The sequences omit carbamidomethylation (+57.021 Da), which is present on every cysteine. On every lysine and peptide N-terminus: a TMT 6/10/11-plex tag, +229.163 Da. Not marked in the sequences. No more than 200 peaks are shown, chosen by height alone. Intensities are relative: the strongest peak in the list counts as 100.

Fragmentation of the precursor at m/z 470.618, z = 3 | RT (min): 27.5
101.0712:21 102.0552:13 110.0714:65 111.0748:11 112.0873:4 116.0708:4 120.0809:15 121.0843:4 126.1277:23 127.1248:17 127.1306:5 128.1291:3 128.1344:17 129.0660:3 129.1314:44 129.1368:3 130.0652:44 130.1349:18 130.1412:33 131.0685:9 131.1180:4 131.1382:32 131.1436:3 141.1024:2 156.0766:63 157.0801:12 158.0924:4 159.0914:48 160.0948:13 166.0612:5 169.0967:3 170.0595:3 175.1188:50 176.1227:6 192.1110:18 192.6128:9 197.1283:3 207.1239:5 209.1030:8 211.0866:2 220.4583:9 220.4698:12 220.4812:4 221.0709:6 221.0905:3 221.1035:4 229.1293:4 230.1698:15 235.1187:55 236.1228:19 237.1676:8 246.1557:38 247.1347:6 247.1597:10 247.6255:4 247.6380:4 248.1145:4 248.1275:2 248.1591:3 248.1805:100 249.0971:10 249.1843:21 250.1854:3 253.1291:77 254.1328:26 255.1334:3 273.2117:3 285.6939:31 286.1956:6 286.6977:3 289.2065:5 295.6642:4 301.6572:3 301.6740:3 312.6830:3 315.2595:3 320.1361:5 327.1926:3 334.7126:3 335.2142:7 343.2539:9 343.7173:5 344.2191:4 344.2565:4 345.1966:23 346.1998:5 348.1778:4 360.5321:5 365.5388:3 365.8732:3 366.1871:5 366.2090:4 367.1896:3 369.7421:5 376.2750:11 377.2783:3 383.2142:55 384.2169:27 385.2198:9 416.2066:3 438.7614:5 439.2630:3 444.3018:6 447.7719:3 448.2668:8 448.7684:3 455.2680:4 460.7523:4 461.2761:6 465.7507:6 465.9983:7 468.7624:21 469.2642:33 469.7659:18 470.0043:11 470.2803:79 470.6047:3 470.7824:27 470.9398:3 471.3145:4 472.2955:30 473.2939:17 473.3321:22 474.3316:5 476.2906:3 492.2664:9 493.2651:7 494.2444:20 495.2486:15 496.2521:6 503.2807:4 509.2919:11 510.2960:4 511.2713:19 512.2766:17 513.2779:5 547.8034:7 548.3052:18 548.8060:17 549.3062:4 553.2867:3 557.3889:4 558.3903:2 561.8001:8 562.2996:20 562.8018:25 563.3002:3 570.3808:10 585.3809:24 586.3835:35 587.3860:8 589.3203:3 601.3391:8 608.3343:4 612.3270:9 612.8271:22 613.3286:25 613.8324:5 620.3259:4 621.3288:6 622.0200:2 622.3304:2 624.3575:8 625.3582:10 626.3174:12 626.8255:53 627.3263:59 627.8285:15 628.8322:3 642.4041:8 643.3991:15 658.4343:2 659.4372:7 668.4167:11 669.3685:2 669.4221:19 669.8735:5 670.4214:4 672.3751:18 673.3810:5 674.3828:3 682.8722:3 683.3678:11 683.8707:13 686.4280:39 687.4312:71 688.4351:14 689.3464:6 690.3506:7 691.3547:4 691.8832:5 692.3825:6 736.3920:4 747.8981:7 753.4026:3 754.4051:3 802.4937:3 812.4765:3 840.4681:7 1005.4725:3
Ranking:
* LEEAPAPPK (strong)
Theoretical neutral mass: 1408.8332 Da
Share of listed intensity explained: 17%
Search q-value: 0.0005
Protein's organism: Oceanidesulfovibrio marinus
Measured neutral mass: 1408.832 Da
Order not fixed by the main ion series: P5-A6
Fragment assignments:
- 102.0552: immonium E
- 126.1277: reporter
- 127.1248: reporter
- 127.1306: reporter
- 128.1291: reporter
- 128.1344: reporter
- 129.1314: reporter
- 129.1368: reporter
- 130.1349: reporter
- 130.1412: reporter
- 131.1382: reporter
- 131.1436: reporter
- 230.1698: cleaved tag
- 237.1676: y2++
- 285.6939: y3++
- 286.1956: y3++ iso1
- 286.6977: y3++ iso2
- 315.2595: a1
- 343.2539: b1
- 344.2565: b1 iso1
- 369.7421: y5++
- 376.2750: y1
- 377.2783: y1 iso1
- 444.3018: a2
- 472.2955: b2
- 473.3321: y2
- 474.3316: y2 iso1
- 570.3808: y3
- 601.3391: b3
- 672.3751: b4
- 673.3810: b4 iso1
- 674.3828: b4 iso2
- 812.4765: a6
- 840.4681: b6

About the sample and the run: Taxonomy: Oceanidesulfovibrio marinus. Sample details: run type: fraction series; strain: CS1; material: cells. The enzyme used for digestion was trypsin. These are HCD spectra acquired on Q Exactive Plus.